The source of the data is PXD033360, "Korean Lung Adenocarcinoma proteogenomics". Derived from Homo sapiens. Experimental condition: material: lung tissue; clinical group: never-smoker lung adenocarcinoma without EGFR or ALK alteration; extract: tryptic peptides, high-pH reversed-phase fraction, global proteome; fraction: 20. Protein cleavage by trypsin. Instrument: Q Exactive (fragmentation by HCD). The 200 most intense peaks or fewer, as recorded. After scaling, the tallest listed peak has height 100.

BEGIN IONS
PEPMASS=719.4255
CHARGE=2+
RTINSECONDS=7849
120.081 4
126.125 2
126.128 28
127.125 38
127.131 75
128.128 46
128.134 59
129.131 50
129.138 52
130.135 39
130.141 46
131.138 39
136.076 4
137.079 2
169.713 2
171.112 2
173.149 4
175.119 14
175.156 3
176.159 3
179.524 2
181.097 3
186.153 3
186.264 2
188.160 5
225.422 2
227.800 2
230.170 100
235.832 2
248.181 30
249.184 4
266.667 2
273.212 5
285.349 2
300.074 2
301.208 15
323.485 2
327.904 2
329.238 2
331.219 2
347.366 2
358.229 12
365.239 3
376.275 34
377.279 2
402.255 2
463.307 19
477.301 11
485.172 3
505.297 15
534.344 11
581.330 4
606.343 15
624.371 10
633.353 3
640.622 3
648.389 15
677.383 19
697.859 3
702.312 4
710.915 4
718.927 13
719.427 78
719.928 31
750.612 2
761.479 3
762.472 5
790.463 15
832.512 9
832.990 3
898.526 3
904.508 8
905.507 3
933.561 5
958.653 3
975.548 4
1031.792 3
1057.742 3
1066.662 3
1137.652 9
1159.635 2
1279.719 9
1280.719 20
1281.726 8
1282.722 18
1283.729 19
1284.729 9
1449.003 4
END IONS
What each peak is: tag ion = 230.170 | p++ = 719.427 | reporter = 127.131 | reporter = 128.134 | reporter = 129.138 | reporter = 129.131 | reporter = 128.128 | reporter = 130.141 | reporter = 131.138 | reporter = 130.135 | reporter = 127.125 | y1+ = 376.275 | p++ M+1 = 719.928 | reporter = 126.128 | b5+ = 677.383 | y2+ = 463.307 | b3+ = 505.297 | b1+ = 301.208 | y4+ = 648.389 | b4+ = 606.343 | b6+ = 790.463 | b2+ = 358.229 | y3+ = 534.344 | a3+ = 477.301 | y9+ = 1137.652 | y6+ = 832.512 | b7+ = 904.508 | a6+ = 762.472 | a1+ = 273.212 | y7+ = 933.561 | imm. F = 120.081 | b8+ = 975.548 | p-NH3++ = 710.915 | b7+ M+1 = 905.507 | y5+ = 761.479 | y1+ M+1 = 377.279 | reporter = 126.125
Possible sequences: {"[+229.1629]-AGFTALNASK[+229.1629]": "99%"}
Modifications: a TMT 6/10/11-plex tag on the N-terminus and a TMT 6/10/11-plex tag on K10
Elemental formula: C59[13C]8H110N14[15N]2O18
Calculated mass: 1436.8393 Da
Precursor error: -2.0 ppm
Explained intensity: 78%
Protein: Ubinuclein-1 (UBN1, Q9NPG3)
Precursor neutral mass: 1436.836 Da
Order taken from the database: none